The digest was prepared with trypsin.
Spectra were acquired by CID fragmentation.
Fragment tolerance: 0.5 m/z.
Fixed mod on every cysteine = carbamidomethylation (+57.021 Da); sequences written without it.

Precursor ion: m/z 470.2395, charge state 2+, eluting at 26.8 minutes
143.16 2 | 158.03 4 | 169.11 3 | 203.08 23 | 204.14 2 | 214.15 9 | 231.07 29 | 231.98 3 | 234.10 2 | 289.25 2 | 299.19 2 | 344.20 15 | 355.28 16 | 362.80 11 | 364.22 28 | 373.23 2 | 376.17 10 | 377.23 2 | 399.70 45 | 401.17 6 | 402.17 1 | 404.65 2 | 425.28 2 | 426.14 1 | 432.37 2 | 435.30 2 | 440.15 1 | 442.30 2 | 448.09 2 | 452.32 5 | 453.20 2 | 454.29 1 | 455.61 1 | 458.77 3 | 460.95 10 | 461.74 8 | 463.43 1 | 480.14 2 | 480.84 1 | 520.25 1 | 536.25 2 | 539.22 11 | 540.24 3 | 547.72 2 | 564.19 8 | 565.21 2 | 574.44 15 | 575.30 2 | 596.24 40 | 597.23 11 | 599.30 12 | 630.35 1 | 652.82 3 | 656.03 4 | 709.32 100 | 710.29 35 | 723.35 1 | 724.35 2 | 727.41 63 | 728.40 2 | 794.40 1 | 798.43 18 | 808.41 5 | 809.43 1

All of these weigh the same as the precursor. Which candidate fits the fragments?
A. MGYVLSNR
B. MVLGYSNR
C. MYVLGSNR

Candidate B, MVLGYSNR. Matched b and y ions: 5 for A, 12 for B and 5 for C.

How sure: very strong
Annotated peaks:
158.03,y1-NH3
203.08,a2
231.07,b2
344.20,b3
355.28,y6²⁺
376.17,y3
377.23,y3 iso1
401.17,b4
402.17,b4 iso1
460.95,precursor-H2O²⁺
536.25,a5
539.22,y4
540.24,y4 iso1
564.19,b5
565.21,b5 iso1
596.24,y5
597.23,y5 iso1
709.32,y6
710.29,y6 iso1
808.41,y7
809.43,y7 iso1